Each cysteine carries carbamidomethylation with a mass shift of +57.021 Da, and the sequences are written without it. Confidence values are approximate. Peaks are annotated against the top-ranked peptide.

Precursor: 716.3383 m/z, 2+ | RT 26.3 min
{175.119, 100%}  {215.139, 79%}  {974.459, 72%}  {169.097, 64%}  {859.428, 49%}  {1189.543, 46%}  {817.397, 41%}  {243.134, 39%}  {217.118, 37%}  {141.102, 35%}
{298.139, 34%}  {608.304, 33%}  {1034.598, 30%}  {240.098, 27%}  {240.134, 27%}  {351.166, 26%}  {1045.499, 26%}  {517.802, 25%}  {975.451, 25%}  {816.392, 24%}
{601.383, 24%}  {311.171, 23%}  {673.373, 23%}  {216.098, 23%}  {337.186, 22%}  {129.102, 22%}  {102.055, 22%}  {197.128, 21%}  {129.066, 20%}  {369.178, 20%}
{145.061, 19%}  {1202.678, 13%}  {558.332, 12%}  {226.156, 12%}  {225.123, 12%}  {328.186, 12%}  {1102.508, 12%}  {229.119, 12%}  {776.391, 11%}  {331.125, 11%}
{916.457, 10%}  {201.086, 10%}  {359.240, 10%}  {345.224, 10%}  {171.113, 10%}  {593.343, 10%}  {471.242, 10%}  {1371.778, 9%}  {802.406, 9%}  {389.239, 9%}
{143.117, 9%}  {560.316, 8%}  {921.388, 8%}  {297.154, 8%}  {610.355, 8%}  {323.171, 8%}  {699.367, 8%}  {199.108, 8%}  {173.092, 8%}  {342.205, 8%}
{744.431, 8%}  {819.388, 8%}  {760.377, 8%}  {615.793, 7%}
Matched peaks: 175.119 (y1), 215.139 (a2), 974.459 (y9), 859.428 (y8), 1189.543 (y12), 243.134 (b2), 1045.499 (y10), 673.373 (y6), 216.098 (int(SGA)), 102.055 (a1), 369.178 (b4-H2O), 558.332 (y5), 225.123 (b2-H2O), 1102.508 (y11), 331.125 (int(SGAD)), 359.240 (y3), 802.406 (y7)
Candidates: {"ELSGADGEDQAALR": "99%"}
Mods: none | Theoretical neutral mass: 1430.6638 Da | Precursor mass error: -1.2 ppm | Matched intensity: 40% | Backbone bonds with an ion: 10 of 13 | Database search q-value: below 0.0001 | Organism: Myxococcus xanthus

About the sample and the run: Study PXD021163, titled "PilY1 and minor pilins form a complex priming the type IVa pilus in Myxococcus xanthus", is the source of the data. The sample derives from Myxococcus xanthus DK 1622. Experimental condition: strain: DK1622 derivative. Enzyme used for proteolysis: trypsin. The experiment used Q Exactive as its mass spectrometer.